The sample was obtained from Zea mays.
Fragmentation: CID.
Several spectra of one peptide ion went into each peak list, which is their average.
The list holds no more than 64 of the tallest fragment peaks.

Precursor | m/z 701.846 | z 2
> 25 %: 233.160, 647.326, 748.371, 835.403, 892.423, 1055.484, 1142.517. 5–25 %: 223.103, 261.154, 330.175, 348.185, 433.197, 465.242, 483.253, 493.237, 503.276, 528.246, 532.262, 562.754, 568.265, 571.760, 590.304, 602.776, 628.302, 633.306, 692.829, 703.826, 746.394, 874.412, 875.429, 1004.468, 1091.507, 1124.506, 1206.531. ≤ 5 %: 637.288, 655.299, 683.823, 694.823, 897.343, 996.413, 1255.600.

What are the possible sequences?
FISYGSTGSEQVK
Assignment confidence: near certain
Lower-ranked matches: -

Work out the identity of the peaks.
233.160 = a2; 261.154 = b2; 330.175 = b3-H2O; 348.185 = b3; 493.237 = b4-H2O; 503.276 = y4; 528.246 = y10++; 562.754 = y11-H2O++; 568.265 = b5; 571.760 = y11++; 590.304 = y5; 628.302 = y12++; 637.288 = b6-H2O; 647.326 = y6; 655.299 = b6; 692.829 = prec-H2O++; 748.371 = y7; 835.403 = y8; 874.412 = y9-H2O; 892.423 = y9; 1055.484 = y10; 1124.506 = y11-H2O; 1142.517 = y11; 1255.600 = y12